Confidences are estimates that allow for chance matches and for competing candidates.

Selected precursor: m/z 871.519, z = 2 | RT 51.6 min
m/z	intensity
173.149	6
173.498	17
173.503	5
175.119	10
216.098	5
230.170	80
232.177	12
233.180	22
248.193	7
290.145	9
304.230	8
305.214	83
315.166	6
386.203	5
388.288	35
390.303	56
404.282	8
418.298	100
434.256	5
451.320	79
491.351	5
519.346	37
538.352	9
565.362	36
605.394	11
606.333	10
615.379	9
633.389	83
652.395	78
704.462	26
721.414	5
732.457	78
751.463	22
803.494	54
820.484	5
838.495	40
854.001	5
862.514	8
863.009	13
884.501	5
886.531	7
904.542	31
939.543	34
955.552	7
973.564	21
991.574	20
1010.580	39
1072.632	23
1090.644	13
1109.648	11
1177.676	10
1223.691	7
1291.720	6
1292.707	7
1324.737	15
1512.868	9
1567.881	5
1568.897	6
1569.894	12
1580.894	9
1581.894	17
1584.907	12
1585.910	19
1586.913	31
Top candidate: [+304.2071]-LTNVATSVSNK[+304.2071] (confidence 99%)
Calculated monoisotopic mass: 1741.0231 Da; Intensity explained: 73%; Cleavages seen: 10 of 10; Measured neutral mass: 1741.023 Da; Order not shown by the fragments: none
Annotated peaks: {"y(1)": 451.320, "y(2)": 565.362, "y(3)": 652.395, "y(4)": 751.463, "y(5)": 838.495, "y(6)": 939.543, "y(7)": 1010.580, "y(8)": 1109.648, "y(9)": 1223.691, "y(10)": 1324.737, "b(1)": 418.298, "b(2)": 519.346, "b(3)": 633.389, "b(4)": 732.457, "b(5)": 803.494, "b(6)": 904.542, "b(7)": 991.574, "b(8)": 1090.644, "b(9)": 1177.676, "b(10)": 1291.720, "y(5)-H2O": 820.484, "b(3)-H2O": 615.379, "b(6)-H2O": 886.531, "b(7)-H2O": 973.564, "b(8)-H2O": 1072.632, "a(1)": 390.303, "a(2)": 491.351, "a(3)": 605.394, "a(4)": 704.462, "parent-H2O++": 862.514, "parent-NH3++": 863.009, "int TN": 216.098, "int TNV": 315.166, "int TNVA": 386.203, "intact tag": 305.214}

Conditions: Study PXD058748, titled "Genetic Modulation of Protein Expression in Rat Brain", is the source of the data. The analysed material came from Rattus norvegicus. Experimental condition: material: whole brain. The peptides come from proteins digested with trypsin. Run on Orbitrap Fusion, fragmented with HCD.